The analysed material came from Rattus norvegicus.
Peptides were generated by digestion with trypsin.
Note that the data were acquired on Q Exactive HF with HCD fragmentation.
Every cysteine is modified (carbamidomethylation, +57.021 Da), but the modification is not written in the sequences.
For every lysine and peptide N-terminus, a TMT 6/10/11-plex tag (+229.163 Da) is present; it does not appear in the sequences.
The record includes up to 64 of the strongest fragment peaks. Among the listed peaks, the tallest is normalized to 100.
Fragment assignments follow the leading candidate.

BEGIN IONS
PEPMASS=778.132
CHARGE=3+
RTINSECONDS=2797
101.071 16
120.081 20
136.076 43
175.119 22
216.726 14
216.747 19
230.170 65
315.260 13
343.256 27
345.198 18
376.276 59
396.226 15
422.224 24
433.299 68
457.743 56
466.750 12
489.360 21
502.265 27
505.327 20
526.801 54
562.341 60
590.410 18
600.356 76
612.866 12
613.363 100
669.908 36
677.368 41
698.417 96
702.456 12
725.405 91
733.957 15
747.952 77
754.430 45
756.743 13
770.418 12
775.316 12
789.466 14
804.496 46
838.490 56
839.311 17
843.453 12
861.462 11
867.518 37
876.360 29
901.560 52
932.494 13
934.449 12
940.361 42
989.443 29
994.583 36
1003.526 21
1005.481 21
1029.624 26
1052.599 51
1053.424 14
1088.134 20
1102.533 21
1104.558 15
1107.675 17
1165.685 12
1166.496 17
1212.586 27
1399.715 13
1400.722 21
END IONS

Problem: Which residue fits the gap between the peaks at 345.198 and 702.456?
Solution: Between the peaks lies a gap of 357.258, matching lysine (K) with a TMT 6/10/11-plex tag, for which the residue mass is 357.258.

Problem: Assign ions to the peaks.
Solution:
376.276	y1 +K
433.299	y2 +G
562.341	y3 +E
725.405	y4 +Y
838.490	y5 +L
994.583	y7 +GV
345.198	b1 +D
702.456	b2 +K
505.327	b5++ +PPL
613.363	b7++ +TD
669.908	b8++ +I
698.417	b9++ +G
747.952	b10++ +V
804.496	b11++ +L
136.076	immonium Y
230.170	whole tag

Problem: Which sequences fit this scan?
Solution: DKPPLTDIGVLYEGK
Match confidence: very strong
Runners-up: none found